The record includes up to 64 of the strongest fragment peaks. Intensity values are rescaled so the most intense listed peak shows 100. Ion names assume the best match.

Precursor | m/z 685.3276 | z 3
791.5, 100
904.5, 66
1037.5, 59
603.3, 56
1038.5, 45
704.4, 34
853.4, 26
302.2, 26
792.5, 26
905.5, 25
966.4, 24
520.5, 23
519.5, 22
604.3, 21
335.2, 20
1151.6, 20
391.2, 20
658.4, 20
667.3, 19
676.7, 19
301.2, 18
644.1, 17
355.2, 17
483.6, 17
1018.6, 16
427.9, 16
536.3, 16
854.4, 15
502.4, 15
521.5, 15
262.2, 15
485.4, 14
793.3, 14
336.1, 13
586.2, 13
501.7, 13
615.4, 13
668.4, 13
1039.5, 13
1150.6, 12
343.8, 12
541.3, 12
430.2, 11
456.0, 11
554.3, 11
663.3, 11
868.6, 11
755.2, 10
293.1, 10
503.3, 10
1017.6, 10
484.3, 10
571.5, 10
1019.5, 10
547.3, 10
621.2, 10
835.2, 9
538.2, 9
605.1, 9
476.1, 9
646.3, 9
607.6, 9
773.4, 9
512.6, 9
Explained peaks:
mz,ion
262.2,y_2
293.1,b_2
391.2,y_3
519.5,b_9 2+
586.2,y_5-NH3
603.3,y_5
604.3,y_5 13C
704.4,y_6
773.4,y_7-H2O
791.5,y_7
792.5,y_7 13C
853.4,b_7
854.4,b_7 13C
904.5,y_8
905.5,y_8 13C
966.4,b_8
1017.6,y_9
1037.5,b_9
1038.5,b_9 13C
1150.6,b_10
Rank 1: YEQDPYGLAIISTPDESR 99%
Calculated mass: 2052.9640 Da
Mass error: -1.5 ppm
Intensity explained: 51%
Bonds covered: 10 of 17
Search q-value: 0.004
Precursor neutral mass: 2052.961 Da

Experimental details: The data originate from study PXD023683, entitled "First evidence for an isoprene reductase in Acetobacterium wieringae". The sample: organism: enrichment culture (Acetobacterium wieringae and Comamonas sp.); material: cells; medium: H2/bicarbonate minimal medium; treatment: isoprene; time: 10 days. Proteins were digested with trypsin. Instrument = Orbitrap Fusion Lumos; fragmentation = HCD. Expect fragment mass errors of up to 0.5 m/z.